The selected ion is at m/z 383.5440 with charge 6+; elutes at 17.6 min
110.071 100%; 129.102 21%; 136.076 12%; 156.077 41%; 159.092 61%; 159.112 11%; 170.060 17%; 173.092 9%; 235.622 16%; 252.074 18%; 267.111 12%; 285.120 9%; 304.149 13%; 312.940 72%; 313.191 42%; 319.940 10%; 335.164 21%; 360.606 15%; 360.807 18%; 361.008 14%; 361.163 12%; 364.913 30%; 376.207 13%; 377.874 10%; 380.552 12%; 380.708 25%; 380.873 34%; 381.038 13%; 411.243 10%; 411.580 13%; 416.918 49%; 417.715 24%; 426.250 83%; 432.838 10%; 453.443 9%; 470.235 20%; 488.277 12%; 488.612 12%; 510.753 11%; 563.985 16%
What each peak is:
110.071,Imm-H
156.077,y1+
159.092,Imm-W
235.622,y4++
267.111,y2-H2O+
285.120,y2+
304.149,y5++
380.708,parent-NH3^6
380.873,parent-NH3^6 13C
381.038,parent-NH3^6 13C2
417.715,y7++
426.250,b11+++
470.235,y4+
488.277,b12+++
488.612,b12+++ 13C
510.753,y8++
563.985,b14+++
Suggested sequence: QRIIRTGRTGHWLNHGKEH (fairly confident, 90%)
Modifications: none; Elemental formula: C99H158N38O26; Monoisotopic mass: 2295.2209 Da; Precursor mass error: -0.3 ppm; Backbone bonds with an ion: 6 of 18; Species: Homo sapiens; Precursor neutral mass: 2295.220 Da; Residues the ladder does not order: Q1-H11, L13-N14, G16-K17

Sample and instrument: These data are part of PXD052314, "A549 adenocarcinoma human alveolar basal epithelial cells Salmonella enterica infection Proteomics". The study's record names Escherichia coli and Homo sapiens. Recorded for this sample: strain: A549; material: cells. Data were acquired on peptides that had not been treated with a protease. The instrument was Orbitrap Exploris 480, and the fragmentation method was HCD.